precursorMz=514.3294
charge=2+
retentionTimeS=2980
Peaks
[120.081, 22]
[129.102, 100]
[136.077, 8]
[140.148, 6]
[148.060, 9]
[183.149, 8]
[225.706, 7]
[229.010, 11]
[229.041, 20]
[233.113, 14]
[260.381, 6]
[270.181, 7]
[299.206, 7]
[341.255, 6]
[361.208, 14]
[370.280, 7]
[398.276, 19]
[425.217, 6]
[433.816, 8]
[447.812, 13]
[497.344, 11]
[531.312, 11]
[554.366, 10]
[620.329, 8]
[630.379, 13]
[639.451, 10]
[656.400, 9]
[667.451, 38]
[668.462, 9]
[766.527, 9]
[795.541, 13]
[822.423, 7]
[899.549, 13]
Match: KGIVVGIKVD
Estimated confidence: confident
Modifications: none
Chemical formula: C47H86N12O13
Precursor mass error: +0.5 ppm
Bond coverage: 8 of 9
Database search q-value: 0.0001
From protein: Fructose-bisphosphate aldolase C (ALDOC, P09972)
Position in protein: 101-110
Order taken from the database: G2-I3
Fragment annotation: y2 at 233.11; y3 at 361.21; y5 at 531.31; y6 at 630.38; y9 at 899.55; b3 at 299.21; b4 at 398.28; b5 at 497.34; b6 at 554.37; b7 at 667.45; b8 at 795.54; b9 2+ at 447.81; a4 at 370.28; a7 at 639.45; int. GIV at 270.18; int. IKV at 341.26

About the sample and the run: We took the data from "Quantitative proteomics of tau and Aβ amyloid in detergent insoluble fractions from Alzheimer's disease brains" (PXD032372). Species of origin: Homo sapiens. Sample details: material: frontal cortex; clinical group: Alzheimer's disease. Protein digestion was performed with Lys-N. Acquisition: HCD on Orbitrap Eclipse.